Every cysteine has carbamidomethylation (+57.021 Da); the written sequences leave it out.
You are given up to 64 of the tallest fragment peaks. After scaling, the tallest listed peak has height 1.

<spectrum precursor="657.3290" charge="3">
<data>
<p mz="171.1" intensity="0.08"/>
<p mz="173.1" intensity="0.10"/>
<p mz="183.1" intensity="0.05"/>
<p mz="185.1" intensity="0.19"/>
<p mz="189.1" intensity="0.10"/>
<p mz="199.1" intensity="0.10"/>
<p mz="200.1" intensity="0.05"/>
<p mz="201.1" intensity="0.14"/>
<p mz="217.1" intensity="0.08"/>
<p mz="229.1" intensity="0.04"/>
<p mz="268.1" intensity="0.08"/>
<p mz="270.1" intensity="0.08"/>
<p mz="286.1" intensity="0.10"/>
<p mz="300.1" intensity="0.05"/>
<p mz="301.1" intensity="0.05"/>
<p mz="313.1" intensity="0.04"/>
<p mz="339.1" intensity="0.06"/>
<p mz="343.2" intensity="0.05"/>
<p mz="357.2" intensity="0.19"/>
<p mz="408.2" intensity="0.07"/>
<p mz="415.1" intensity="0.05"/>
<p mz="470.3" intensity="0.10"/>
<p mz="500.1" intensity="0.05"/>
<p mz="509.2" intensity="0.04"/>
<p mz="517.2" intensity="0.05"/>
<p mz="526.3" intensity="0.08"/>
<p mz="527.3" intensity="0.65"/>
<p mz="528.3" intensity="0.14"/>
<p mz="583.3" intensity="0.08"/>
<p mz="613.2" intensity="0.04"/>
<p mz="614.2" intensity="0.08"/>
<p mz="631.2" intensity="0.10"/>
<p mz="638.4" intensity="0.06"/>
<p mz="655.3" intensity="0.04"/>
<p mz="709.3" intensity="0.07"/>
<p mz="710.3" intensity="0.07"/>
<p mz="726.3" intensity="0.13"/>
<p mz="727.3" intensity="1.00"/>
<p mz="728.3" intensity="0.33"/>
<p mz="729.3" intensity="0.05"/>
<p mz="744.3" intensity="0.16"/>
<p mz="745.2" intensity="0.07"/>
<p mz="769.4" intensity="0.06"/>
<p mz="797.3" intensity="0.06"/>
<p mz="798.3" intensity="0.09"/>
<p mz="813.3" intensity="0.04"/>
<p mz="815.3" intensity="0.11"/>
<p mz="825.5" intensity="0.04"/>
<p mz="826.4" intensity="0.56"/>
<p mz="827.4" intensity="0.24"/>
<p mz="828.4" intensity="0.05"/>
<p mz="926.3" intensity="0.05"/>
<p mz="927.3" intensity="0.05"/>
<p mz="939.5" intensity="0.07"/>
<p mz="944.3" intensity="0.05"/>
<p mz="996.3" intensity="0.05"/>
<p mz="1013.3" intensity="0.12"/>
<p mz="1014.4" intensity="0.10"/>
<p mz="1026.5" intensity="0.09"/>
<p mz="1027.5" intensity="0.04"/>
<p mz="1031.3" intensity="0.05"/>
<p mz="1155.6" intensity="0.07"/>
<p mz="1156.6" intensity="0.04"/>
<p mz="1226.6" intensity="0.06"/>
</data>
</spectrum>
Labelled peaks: y1+ 185.1, a2+ 189.1, b2-H2O+ 199.1, b2+ 217.1, y2-H2O+ 268.1, y2+ 286.1, b3-H2O+ 313.1, y3-H2O+ 339.1, y3+ 357.2, y4+ 470.3, b5-NH3+ 500.1, y5-H2O+ 509.2, b5+ 517.2, y5+ 527.3, y5+ isotope 528.3, b6+ 631.2, y6-H2O+ 638.4, y7-H2O+ 709.3, b7-H2O+ 726.3, y7+ 727.3, y7+ isotope 728.3, b7+ 744.3, b7+ isotope 745.2, b8-H2O+ 797.3, b8-NH3+ or b16-H2O++ 798.3, b8+ 815.3, y8+ 826.4, y8+ isotope 827.4, y9+ 939.5, b9+ 944.3, b10-H2O+ 1013.3, b10-H2O+ isotope 1014.4, y10+ 1026.5, y10+ isotope 1027.5, b10+ 1031.3, y11+ 1155.6, y11+ isotope 1156.6, y12+ 1226.6
Suggested sequence: DTNGENIAESLVAEGLATR[Label:13C(6)15N(4)]
Estimated probability: 99%
Other candidates: none close
Modifications: a heavy SILAC label on R19 | Formula: C74[13C]6H134N20[15N]4O33 | Precursor error: +1.2 ppm | Taxon: Homo sapiens | Residues whose order the peaks leave open: D1-T2, N3-E5, A13-E14

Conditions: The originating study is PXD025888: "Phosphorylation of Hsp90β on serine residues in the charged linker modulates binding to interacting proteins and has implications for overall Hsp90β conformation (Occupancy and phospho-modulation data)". The sample comes from Homo sapiens. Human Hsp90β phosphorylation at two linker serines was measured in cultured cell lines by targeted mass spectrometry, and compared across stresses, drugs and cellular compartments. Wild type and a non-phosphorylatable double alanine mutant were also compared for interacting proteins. Instrument = Orbitrap Fusion. Expect fragment mass errors of up to 0.5 m/z.